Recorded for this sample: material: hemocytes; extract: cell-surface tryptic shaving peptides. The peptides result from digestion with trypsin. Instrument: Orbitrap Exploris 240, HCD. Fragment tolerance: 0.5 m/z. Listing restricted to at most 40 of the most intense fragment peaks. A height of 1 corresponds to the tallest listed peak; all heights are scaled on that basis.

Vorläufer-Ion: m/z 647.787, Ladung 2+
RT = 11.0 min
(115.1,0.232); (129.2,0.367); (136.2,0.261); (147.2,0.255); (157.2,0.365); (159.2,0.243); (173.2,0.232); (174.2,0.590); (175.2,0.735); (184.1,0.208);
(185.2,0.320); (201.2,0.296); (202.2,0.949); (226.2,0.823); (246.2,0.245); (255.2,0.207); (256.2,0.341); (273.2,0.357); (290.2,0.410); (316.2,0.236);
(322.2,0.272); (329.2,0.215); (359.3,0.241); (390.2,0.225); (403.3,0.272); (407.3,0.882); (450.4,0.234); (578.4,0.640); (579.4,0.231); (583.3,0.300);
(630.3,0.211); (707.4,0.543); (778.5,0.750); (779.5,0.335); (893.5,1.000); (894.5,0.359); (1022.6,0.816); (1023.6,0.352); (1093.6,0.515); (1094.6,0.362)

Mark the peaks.
- y1-H2O, 157.2
- a2, 174.2
- y1, 175.2
- b2-H2O, 184.1
- b2-NH3, 185.2
- b2, 202.2
- b3-H2O, 255.2
- b3-NH3, 256.2
- b3, 273.2
- y2, 322.2
- y3, 450.4
- y4, 578.4
- y4 isotope, 579.4
- y5, 707.4
- y6, 778.5
- y6 isotope, 779.5
- y7, 893.5
- y7 isotope, 894.5
- y8, 1022.6
- y8 isotope, 1023.6
- y9, 1093.6
- y9 isotope, 1094.6

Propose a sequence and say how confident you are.
NSAEDAEQQFR - 0.99

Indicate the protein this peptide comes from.
DnaJ homolog subfamily C member 1 (552151, A0A7M7TFZ9), residues 73 to 83.

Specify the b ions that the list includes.
b2 and b3.